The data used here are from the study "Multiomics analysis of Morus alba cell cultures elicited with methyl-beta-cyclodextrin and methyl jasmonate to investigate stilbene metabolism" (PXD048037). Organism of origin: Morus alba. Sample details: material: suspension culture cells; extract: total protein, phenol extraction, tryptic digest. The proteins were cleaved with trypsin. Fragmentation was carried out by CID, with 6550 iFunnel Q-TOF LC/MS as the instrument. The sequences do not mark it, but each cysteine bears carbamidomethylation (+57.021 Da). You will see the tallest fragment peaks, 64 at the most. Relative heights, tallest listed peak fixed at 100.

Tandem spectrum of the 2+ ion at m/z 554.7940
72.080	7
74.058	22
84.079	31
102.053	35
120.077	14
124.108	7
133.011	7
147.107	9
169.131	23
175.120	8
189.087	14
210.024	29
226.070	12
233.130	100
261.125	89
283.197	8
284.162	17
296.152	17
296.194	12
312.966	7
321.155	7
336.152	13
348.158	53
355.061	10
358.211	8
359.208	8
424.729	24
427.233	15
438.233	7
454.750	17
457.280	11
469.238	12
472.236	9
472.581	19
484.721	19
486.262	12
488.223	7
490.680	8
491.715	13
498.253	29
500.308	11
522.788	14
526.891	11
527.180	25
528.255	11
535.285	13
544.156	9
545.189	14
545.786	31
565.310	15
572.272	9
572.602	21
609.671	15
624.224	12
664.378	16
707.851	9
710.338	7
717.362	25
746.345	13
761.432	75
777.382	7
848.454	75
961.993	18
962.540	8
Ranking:
1. M[Oxidation]ISPFLTQR, highly likely
Modified residues: oxidation on M1; Theoretical neutral mass: 1107.5747 Da; Error: -1.1 ppm; Intensity explained: 42%; Bonds covered: 4 of 8; Neutral mass: 1107.573 Da; Order not fixed by the main ion series: M1-I2, F5-Q8
Peak assignments: 233.130 -> a2 | 261.125 -> b2 | 761.432 -> y6 | 848.454 -> y7 | 348.158 -> b3 | 545.786 -> parent-18^2 | 424.729 -> y7^2 | 74.058 -> T immonium | 284.162 -> b3-64 | 664.378 -> y5 | 358.211 -> int PFL | 175.120 -> y1